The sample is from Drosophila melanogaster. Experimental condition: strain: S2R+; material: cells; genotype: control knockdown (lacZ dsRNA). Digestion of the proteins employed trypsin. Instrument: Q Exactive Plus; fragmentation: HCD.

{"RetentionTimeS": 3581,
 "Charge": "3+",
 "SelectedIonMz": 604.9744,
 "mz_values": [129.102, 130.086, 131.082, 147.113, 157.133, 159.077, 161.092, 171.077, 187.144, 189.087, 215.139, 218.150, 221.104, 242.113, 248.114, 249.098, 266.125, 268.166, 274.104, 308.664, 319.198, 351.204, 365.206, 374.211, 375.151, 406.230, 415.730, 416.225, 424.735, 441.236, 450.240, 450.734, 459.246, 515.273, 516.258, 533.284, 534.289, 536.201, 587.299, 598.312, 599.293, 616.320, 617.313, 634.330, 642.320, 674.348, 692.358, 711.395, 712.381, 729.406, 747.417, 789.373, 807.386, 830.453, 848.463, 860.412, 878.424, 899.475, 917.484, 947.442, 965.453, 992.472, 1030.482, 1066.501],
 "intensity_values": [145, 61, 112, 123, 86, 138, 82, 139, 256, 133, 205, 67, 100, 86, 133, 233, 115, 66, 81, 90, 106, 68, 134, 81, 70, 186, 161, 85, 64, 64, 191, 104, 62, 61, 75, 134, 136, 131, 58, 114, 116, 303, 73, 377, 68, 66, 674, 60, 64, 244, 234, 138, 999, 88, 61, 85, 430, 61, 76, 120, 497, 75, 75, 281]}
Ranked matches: {"QHPAVTITSADGTQSTAK": "99%"}
Modifications: none | Molecular formula: C75H125N23O29 | Precursor mass error: +0.0 ppm | Share of listed intensity explained: 84% | Bonds covered: 13 of 17 | Protein: LD22662p (SNF4Agamma, Q9VDD2) | Protein positions: 768-785 | Species: Drosophila melanogaster | Precursor neutral mass: 1811.901 Da | Stretches of unproven order: Q1-H2, P3-V5, G12-T13
Assigned peaks: y1-H2O = 129.102; y1-NH3 = 130.086; SA-CO internal = 131.082; y1 = 147.113; SA internal = 159.077; TS-CO internal = 161.092; TS-H2O internal = 171.077; TI-CO internal = 187.144; TS internal = 189.087; TI internal = 215.139; y2 = 218.150; b2-H2O = 248.114; b2-NH3 = 249.098; b2 = 266.125; PAV internal = 268.166; SAD internal = 274.104; b6-H2O^2 = 308.664; y3 = 319.198; b7-H2O^2 = 365.206; b7^2 = 374.211; TSAD internal = 375.151; y4 = 406.230; b8-H2O^2 = 415.730; b8-NH3^2 = 416.225; b8^2 = 424.735; b9-H2O^2 = 459.246; b5-H2O = 515.273; b5-NH3 = 516.258; b5 = 533.284; y5 = 534.289; b6-H2O = 616.320; b6 = 634.330; y7-H2O = 674.348; y7 = 692.358; b7-H2O = 729.406; b7 = 747.417; y8-H2O = 789.373; y8 = 807.386; b8-H2O = 830.453; b8 = 848.463; y9-H2O = 860.412; y9 = 878.424; b9-H2O = 917.484; y10-H2O = 947.442; y10 = 965.453; y11 = 1066.501